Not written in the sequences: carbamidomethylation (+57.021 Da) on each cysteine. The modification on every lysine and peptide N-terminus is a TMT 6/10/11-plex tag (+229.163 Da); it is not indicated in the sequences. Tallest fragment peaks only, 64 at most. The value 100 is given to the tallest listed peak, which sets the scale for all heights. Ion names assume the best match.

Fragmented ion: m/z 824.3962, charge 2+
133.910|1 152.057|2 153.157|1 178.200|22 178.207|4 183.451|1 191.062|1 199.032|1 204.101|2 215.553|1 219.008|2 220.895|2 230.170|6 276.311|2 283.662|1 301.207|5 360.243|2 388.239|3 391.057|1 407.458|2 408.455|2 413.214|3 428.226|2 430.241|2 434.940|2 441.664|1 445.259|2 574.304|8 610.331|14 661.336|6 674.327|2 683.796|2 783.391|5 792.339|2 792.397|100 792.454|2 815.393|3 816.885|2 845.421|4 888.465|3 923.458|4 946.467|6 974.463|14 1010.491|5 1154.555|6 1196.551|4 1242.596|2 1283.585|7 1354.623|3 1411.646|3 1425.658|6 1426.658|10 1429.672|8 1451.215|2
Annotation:
y4 430.241
y6 674.327
b1 301.207
b2 388.239
b3 445.259
b4 574.304
b5 661.336
b7 845.421
b8 974.463
y4-NH3 413.214
y6-CH4SO 610.331
y9-CH4SO 923.458
y10-CH4SO 1010.491
y12-CH4SO 1196.551
y13-CH4SO 1283.585
b10-CH4SO 1154.555
a2 360.243
a8 946.467
p-CH4SO++ 792.397
p-H2O++ 815.393
whole tag 230.170
Sequence: ASGESPSEPM[Oxidation]PTGR
Estimated probability: 99%
Mods: oxidation on M10; Elemental formula: C64[13C]4H111N18[15N]O26S; Calculated mass: 1646.7773 Da; Precursor error: +0.3 ppm; Bonds covered: 8 of 13; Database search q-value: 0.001; Protein match: DIS3-like exonuclease 1 (Dis3l, Q8C0S1); Taxon: Mus musculus

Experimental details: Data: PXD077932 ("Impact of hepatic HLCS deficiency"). Taxon: Mus musculus. Recorded for this sample: run type: fraction series; material: liver; genotype: Hlcs floxed; time: 24 h fasted; tmt mix: eGFP-injected control and iCre-injected Hlcs liver knockout; fraction: 19. Protein cleavage by trypsin. For these measurements the instrument was Orbitrap Fusion Lumos and fragmentation was done by HCD.